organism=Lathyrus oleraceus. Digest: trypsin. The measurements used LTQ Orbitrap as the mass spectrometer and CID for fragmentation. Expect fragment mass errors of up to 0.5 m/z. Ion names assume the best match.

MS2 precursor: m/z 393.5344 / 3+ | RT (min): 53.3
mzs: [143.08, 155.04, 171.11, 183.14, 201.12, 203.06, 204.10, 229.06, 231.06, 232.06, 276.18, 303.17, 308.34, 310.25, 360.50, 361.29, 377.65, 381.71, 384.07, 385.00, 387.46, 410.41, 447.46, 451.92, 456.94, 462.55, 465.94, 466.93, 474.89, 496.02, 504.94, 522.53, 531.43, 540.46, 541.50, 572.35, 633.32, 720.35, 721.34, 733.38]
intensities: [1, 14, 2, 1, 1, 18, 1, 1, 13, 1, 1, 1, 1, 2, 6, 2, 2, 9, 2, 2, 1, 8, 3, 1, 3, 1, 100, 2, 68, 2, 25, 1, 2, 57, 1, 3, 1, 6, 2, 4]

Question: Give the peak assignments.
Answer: 203.06 = a2, 231.06 = b2, 310.25 = y2, 410.41 = y7^2+, 447.46 = y3, 465.94 = y8-18^2+, 474.89 = y8^2+, 531.43 = y9-18^2+, 540.46 = y9^2+, 720.35 = y6, 721.34 = y6 M+1

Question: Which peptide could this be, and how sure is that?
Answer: VMEVSSVHYK
Reliability: 0.99